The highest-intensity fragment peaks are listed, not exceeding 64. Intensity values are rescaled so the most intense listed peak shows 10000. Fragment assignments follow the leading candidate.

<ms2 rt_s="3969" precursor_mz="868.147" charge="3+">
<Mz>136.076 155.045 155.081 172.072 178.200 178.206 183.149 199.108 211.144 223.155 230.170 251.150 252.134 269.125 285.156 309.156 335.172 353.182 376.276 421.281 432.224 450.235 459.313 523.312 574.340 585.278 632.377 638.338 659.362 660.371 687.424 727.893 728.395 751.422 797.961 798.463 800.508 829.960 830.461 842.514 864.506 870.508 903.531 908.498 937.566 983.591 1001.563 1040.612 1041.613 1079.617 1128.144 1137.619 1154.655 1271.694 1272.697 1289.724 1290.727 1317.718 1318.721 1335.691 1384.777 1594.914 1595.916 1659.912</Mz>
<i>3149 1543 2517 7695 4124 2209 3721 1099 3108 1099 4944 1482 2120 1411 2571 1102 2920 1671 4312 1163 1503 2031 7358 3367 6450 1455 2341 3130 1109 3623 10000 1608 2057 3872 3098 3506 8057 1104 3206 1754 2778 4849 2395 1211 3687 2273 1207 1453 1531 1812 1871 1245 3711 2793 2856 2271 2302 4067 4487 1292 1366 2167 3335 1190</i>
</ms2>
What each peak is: 136.076 = Imm-Y, 155.045 = b2-NH3+, 172.072 = b2+, 230.170 = whole tag, 252.134 = PPG internal, 285.156 = b3+, 353.182 = PGPT internal, 376.276 = y1+, 421.281 = PLPI internal, 450.235 = PPGPT internal, 459.313 = y2-CH4SO+, 523.312 = y2+, 574.340 = y3-CH4SO+, 638.338 = y3+, 687.424 = y4-CH4SO+, 751.422 = y4+, 797.961 = y12-CH4SO++, 798.463 = y12-CH4SO++ isotope, 800.508 = y5-CH4SO+, 829.960 = y12++, 864.506 = y5+, 937.566 = y6-CH4SO+, 1001.563 = y6+, 1154.655 = b12+, 1271.694 = y9-CH4SO+, 1272.697 = y9-CH4SO+ isotope, 1335.691 = y9+, 1384.777 = y10-CH4SO+, 1594.914 = y12-CH4SO+, 1595.916 = y12-CH4SO+ isotope
Candidates: {"GNLPPGPTPLPIIGNYHLIDM(+15.99)K(+229.16)": "99%"}
Modifications: oxidation on M21 and a TMT 6/10/11-plex tag on K22 | Elemental formula: C117[13C]4H193N28[15N]O32S | Calculated mass: 2601.4192 Da | Matched intensity: 58% | Bond coverage: 11 of 21 | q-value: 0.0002

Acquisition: The sample analysed here came from Mus musculus. Recorded for this sample: run type: fraction series; material: liver; genotype: Hlcs floxed; time: 24 h fasted; tmt mix: eGFP-injected control and iCre-injected Hlcs liver knockout; fraction: 6. Proteins were proteolysed with trypsin. Instrument and fragmentation method: Orbitrap Fusion Lumos, HCD.